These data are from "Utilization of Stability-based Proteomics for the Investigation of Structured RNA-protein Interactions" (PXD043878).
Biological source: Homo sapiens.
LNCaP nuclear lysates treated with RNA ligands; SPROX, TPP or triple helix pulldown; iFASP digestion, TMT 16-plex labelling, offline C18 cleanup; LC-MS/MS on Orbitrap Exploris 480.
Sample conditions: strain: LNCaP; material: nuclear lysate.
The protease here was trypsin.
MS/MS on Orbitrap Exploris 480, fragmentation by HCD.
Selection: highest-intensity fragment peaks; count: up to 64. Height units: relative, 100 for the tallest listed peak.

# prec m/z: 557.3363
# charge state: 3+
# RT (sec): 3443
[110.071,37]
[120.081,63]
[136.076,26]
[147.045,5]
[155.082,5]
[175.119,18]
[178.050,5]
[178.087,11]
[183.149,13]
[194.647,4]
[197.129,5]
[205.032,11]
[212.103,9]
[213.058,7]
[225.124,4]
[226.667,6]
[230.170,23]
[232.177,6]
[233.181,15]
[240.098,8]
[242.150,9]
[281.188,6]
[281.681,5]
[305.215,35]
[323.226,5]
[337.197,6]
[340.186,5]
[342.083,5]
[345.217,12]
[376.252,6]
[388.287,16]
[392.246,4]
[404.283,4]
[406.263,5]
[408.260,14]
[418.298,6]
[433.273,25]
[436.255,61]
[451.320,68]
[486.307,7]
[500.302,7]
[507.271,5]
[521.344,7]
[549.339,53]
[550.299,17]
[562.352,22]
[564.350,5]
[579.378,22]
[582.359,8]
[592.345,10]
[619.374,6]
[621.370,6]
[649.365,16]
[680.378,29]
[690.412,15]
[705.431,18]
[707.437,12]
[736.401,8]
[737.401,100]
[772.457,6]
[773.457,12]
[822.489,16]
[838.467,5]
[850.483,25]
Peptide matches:
  (+304.21)-MIMGIIQQK(+304.21): 0.99
Modified residues: a TMTpro tag on the N-terminus and a TMTpro tag on K9; Error: -2.7 ppm; Taxon: Homo sapiens; Measured neutral mass: 1668.987 Da
Identified fragments:
y1	451.32
y2	579.38
y3	707.44
b1	436.26
b2	549.34
b3	680.38
b4	737.40
b5	850.48
y2-NH3	562.35
y2-NH3++	281.68
y3-NH3	690.41
a1	408.26
a2	521.34
a5	822.49
int. IQ	242.15
intact tag	305.22